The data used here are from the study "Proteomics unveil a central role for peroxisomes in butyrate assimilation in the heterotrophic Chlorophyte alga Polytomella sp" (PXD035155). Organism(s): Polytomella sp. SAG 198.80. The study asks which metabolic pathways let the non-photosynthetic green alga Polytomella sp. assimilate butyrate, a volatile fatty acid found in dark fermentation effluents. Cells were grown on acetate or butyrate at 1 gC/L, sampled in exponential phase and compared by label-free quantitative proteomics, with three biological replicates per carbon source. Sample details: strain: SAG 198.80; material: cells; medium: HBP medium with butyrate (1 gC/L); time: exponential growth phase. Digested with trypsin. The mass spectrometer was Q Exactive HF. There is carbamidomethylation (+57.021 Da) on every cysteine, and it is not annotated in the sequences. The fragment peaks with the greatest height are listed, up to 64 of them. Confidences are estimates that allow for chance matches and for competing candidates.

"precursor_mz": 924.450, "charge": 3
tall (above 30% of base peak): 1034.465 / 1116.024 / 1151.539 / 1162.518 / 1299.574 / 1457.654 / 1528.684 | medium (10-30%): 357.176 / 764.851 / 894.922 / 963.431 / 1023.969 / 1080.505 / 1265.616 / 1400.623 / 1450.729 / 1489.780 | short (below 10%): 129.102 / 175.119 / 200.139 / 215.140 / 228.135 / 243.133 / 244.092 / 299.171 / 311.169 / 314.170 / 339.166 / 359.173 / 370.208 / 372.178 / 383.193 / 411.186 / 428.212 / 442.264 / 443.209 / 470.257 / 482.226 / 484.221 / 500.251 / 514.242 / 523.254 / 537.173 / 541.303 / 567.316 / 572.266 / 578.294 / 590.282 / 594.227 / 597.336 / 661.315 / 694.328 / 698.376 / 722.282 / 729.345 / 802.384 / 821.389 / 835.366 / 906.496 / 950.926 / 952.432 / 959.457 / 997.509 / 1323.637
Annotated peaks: 175.12 is y1, 594.23 is y5, 722.28 is y6, 835.37 is y7, 963.43 is y8, 482.23 is y8++, 1034.47 is y9, 1162.52 is y10, 1299.57 is y11, 1400.62 is y12, 1457.65 is y13, 729.35 is y13++, 1528.68 is y14, 764.85 is y14++, 821.39 is y15++, 894.92 is y16++, 959.46 is y17++, 1023.97 is y18++, 1080.51 is y19++, 1116.02 is y20++, 1151.54 is y21++, 243.13 is b2, 357.18 is b3, 470.26 is b4, 541.30 is b5, 950.93 is y17-NH3++, 339.17 is b3-H2O, 215.14 is a2, 442.26 is a4, 200.14 is int NL-CO, 228.14 is int NL, 244.09 is int EN, 299.17 is int NLA, 314.17 is int ALE, 370.21 is int QLQ, 372.18 is int LEE, 428.21 is int ENLA, 443.21 is int ALEE
First choice: IENLAALEEFIAGTHQAQLQSCGDR
Certainty: 99%
Mods: only the fixed ones | Theoretical neutral mass: 2770.3344 Da | Share of listed intensity explained: 83% | Cleavages seen: 20 of 24 | Stretches of unproven order: I1-E2, S21-D24